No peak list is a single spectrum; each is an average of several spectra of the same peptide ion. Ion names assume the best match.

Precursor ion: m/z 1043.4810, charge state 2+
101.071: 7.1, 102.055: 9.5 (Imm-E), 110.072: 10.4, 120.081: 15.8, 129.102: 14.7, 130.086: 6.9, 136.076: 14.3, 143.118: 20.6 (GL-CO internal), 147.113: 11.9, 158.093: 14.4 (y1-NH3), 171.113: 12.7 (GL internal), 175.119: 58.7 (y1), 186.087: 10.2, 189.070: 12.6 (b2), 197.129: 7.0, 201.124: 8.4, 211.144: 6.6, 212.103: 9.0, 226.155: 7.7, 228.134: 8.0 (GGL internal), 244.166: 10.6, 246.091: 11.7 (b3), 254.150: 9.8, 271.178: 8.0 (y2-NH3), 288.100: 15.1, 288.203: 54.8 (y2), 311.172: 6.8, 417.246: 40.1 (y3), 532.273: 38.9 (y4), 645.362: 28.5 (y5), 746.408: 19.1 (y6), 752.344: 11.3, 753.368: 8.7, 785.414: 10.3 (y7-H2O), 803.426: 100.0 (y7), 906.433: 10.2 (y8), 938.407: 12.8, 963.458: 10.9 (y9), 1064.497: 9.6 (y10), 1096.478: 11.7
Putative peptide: MGGLRSCM(ox)GLTGCGTIDELR
Assignment confidence: very likely
Other contenders: M(ox)GGLRSCMGLTGCGTIDELR [long shot]
The peaks do not settle the modification site.
Mods: oxidation on M8 | Monoisotopic mass: 2084.9475 Da | Organism: Escherichia coli | Residues the ladder does not order: M1-G2, L4-L10

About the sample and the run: This sample is of Escherichia coli origin. Ion dissociation was performed by HCD.